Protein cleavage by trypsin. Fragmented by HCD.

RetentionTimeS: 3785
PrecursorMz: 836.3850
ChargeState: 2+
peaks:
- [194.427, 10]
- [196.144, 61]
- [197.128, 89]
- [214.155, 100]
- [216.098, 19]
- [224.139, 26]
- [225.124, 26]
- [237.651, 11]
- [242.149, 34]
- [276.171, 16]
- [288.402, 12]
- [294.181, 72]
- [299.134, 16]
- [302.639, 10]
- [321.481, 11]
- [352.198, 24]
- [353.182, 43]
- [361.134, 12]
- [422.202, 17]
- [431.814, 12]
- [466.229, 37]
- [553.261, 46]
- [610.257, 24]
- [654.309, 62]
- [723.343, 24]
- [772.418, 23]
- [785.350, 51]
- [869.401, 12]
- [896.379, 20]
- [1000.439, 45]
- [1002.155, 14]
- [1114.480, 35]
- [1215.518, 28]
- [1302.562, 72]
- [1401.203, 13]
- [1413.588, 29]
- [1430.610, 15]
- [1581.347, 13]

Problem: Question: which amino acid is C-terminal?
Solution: K (lysine).

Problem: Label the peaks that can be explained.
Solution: 214.155 is a2; 216.098 is int. QS; 224.139 is b2-H2O; 225.124 is b2-NH3; 242.149 is b2; 276.171 is y2-H2O; 294.181 is y2; 352.198 is b3-H2O; 353.182 is b3-NH3; 361.134 is int. TSGD; 466.229 is y4; 553.261 is y5; 654.309 is y6; 785.350 is y7; 896.379 is y8-NH3; 1000.439 is y9; 1114.480 is y10; 1302.562 is y12; 1413.588 is y13-NH3; 1430.610 is y13

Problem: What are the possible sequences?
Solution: {"QIQSTNSQMTSGDFK": 0.99}

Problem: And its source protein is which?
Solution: AcrB/AcrD/AcrF family protein (CT2047, Q8KAV4), residues 210 to 224.